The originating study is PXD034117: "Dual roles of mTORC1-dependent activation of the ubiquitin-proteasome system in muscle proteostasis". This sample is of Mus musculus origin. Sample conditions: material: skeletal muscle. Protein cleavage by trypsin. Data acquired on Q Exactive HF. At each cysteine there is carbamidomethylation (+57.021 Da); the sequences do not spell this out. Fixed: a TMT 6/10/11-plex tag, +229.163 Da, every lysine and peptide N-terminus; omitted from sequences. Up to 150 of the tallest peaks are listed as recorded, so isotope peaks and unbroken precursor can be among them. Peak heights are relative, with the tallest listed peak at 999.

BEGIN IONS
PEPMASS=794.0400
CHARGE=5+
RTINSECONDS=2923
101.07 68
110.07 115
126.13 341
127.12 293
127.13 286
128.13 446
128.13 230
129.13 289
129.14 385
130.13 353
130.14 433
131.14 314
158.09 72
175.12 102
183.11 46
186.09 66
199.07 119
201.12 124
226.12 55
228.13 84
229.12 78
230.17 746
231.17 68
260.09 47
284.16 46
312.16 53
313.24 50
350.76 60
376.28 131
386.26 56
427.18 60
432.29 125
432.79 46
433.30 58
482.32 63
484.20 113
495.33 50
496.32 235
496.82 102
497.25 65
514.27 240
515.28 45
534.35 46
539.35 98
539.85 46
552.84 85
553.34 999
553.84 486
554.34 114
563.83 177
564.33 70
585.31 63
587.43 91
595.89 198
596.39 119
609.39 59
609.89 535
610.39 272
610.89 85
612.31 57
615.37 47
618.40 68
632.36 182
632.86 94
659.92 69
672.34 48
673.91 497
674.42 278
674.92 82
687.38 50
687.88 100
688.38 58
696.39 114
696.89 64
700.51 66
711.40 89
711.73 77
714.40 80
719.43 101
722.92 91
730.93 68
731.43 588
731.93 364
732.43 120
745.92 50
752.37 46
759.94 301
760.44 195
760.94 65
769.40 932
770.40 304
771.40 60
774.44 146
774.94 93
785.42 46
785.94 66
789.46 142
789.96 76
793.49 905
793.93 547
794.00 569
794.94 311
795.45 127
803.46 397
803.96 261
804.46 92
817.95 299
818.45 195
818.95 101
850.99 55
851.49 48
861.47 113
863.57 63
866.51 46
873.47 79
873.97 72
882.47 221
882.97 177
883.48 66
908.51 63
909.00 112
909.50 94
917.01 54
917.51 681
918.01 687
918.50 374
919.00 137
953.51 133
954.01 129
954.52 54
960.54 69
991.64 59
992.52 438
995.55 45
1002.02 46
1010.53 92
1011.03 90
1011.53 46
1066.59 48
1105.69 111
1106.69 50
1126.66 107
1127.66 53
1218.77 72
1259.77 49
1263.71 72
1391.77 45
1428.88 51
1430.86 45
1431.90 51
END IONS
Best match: KIYQNIQDGSLDLNAAESGVQHKPSAPQGGR, probability 0.99
Elemental formula: C163[13C]12H284N47[15N]3O54
Share of listed intensity explained: 79%
From protein: Ras-related protein Rab-14 (Rab14, Q91V41)
Taxon: Mus musculus
Stretches of unproven order: L11-D12, P27-G30
Explained peaks:
101.07 imm. Q
110.07 imm. H
126.13 tag reporter
127.12 tag reporter
127.13 tag reporter
128.13 tag reporter
128.13 tag reporter
129.13 tag reporter
129.14 tag reporter
130.13 tag reporter
130.14 tag reporter
131.14 tag reporter
158.09 y1-NH3
175.12 y1
183.11 SL-H2O internal
186.09 NA internal
201.12 SL internal
226.12 PQ internal
228.13 NI internal
229.12 LD internal
230.17 intact tag
231.17 intact tag isotope
260.09 DGS internal
350.76 b2++
432.29 b3++
432.79 b3++ isotope
495.33 HK internal
496.32 b4++
496.82 b4++ isotope
497.25 y5-NH3
514.27 y5
515.28 y5 isotope
553.34 b5++
553.84 b5++ isotope
554.34 b5++ 2nd isotope
563.83 y9++
564.33 y9++ isotope
585.31 y6
587.43 b1
609.89 b6++
610.39 b6++ isotope
610.89 b6++ 2nd isotope
632.36 y10++
632.86 y10++ isotope
672.34 y7
673.91 b7++
674.42 b7++ isotope
674.92 b7++ 2nd isotope
687.38 y11-H2O++
687.88 y11-NH3++
688.38 y11-NH3++ isotope
696.39 y11++
696.89 y11++ isotope
700.51 b2
722.92 b8-NH3++
731.43 b8++
731.93 b8++ isotope
732.43 b8++ 2nd isotope
745.92 y12++
752.37 y8-NH3
759.94 b9++
760.44 b9++ isotope
760.94 b9++ 2nd isotope
769.40 y8
770.40 y8 isotope
771.40 y8 2nd isotope
774.44 y13++
774.94 y13++ isotope
803.46 b10++
803.96 b10++ isotope
804.46 b10++ 2nd isotope
817.95 y14++
818.45 y14++ isotope
818.95 y14++ 2nd isotope
850.99 b11-H2O++
851.49 b11-H2O++ isotope
863.57 b3
873.47 y15-H2O++
873.97 y15-H2O++ isotope
882.47 y15++
882.97 y15++ isotope
883.48 y15++ 2nd isotope
908.51 b12-H2O++
909.00 b12-NH3++
909.50 b12-NH3++ isotope
917.51 b12++
918.01 b12++ isotope
918.50 b12++ 2nd isotope
919.00 b12++ 3rd isotope
953.51 y17++
954.01 y17++ isotope
954.52 y17++ 2nd isotope
991.64 b4
992.52 y27+++
1002.02 y18-NH3++
1010.53 y18++
1011.03 y18++ isotope
1011.53 y18++ 2nd isotope
1066.59 b15++
1105.69 b5
1106.69 b5 isotope
1126.66 y9
1127.66 y9 isotope
1218.77 b6
1263.71 y10
1391.77 y11
Probable co-eluting peptide: AAVDAGFVPNDM(+15.99)QVGQTGK, 3+, precursor 793.75. Ions: y1 376.28, y2 433.30, y3 534.35, b6 714.40, y5 719.43, b7 861.47, b8 960.54